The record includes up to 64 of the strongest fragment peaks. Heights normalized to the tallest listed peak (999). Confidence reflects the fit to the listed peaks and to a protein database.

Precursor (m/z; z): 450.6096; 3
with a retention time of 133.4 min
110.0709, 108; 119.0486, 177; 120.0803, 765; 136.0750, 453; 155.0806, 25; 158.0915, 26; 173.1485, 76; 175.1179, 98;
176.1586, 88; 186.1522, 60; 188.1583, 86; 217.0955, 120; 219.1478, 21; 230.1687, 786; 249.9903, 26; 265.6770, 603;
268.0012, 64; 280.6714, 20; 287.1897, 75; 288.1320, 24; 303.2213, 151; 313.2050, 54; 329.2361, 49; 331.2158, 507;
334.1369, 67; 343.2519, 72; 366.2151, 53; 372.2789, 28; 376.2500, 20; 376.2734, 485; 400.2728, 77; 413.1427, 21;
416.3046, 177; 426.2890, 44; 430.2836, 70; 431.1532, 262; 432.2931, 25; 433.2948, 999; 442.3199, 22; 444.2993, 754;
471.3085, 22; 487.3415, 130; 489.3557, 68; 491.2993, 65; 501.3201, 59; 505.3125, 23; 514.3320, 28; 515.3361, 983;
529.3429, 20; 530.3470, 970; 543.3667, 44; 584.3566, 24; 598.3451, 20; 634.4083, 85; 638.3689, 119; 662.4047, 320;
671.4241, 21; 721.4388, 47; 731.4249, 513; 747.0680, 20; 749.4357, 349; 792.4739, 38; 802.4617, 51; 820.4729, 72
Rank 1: (+229.16)-TLAFSAPGK(+229.16)
Est. probability: 99%
Chemical formula: C57[13C]8H106N12[15N]2O16
Theoretical neutral mass: 1348.8120 Da
Bond coverage: 8 of 8
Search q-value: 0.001
Measured neutral mass: 1348.807 Da
Stretches of unproven order: none
Annotation: [(120.08, "immonium F"), (155.08, "internal PG"), (230.17, "whole tag"), (265.68, "y3++"), (303.22, "a1"), (331.22, "b1"), (376.27, "y1"), (416.30, "a2"), (426.29, "b2-H2O"), (433.29, "y2"), (444.30, "b2"), (487.34, "a3"), (515.34, "b3"), (530.35, "y3"), (584.36, "y4-NH3"), (634.41, "a4"), (662.40, "b4"), (721.44, "a5"), (731.42, "b5-H2O"), (749.44, "b5"), (792.47, "a6"), (802.46, "b6-H2O"), (820.47, "b6")]

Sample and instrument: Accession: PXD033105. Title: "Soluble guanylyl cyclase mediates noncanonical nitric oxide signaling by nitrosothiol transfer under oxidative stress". The study covers Mus musculus and Rattus norvegicus. The protease used was trypsin. The experiment used Q Exactive HF as its mass spectrometer.